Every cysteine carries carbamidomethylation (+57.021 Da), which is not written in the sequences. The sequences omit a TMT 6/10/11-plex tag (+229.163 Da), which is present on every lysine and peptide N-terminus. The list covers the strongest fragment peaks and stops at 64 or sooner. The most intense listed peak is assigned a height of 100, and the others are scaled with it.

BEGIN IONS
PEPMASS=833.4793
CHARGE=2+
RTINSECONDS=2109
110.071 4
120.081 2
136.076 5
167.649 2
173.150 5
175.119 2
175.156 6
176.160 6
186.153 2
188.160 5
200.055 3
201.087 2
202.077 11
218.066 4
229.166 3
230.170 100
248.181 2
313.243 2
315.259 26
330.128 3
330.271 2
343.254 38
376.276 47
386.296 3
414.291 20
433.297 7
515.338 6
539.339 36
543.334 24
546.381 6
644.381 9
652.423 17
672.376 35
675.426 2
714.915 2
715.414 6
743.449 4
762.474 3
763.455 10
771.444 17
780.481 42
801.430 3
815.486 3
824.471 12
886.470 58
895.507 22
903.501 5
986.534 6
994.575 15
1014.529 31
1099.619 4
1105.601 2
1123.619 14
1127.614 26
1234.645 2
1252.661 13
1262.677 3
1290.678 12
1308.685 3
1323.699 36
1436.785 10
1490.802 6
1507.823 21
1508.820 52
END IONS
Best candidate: IAEEVDQLYK
How sure: 0.99
Chemical formula: C70[13C]8H126N14[15N]2O23
Calculated monoisotopic mass: 1664.9391 Da
Error: +3.0 ppm
Matched intensity: 79%
Backbone bonds with an ion: 9 of 9
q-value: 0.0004
Precursor neutral mass: 1664.944 Da
Cleavage: one end was not made by the enzyme
Marked peaks: {"immonium Y": 136.076, "AE internal": 201.087, "intact tag": 230.170, "a_1": 315.259, "AEE internal": 330.128, "b_1": 343.254, "y_1": 376.276, "a_2": 386.296, "b_2": 414.291, "a_3": 515.338, "y_2": 539.339, "b_3": 543.334, "a_4": 644.381, "y_3": 652.423, "b_4": 672.376, "a_5": 743.449, "y_4-H2O": 762.474, "y_4-NH3": 763.455, "b_5": 771.444, "y_4": 780.481, "precursor-H2O++": 824.471, "b_6": 886.470, "y_5": 895.507, "a_7": 986.534, "y_6": 994.575, "b_7": 1014.529, "a_8": 1099.619, "y_7-H2O": 1105.601, "y_7": 1123.619, "b_8": 1127.614, "y_8-H2O": 1234.645, "y_8": 1252.661, "a_9": 1262.677, "b_9": 1290.678, "y_9": 1323.699}

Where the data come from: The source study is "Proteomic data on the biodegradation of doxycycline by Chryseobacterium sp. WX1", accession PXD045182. Biological source: Chryseobacterium sp. P567. Experimental condition: strain: WX1; material: cells; time: 24 h; medium: doxycycline degradation medium. enzyme=trypsin. Instrument: Orbitrap Exploris 480 (fragmentation by HCD).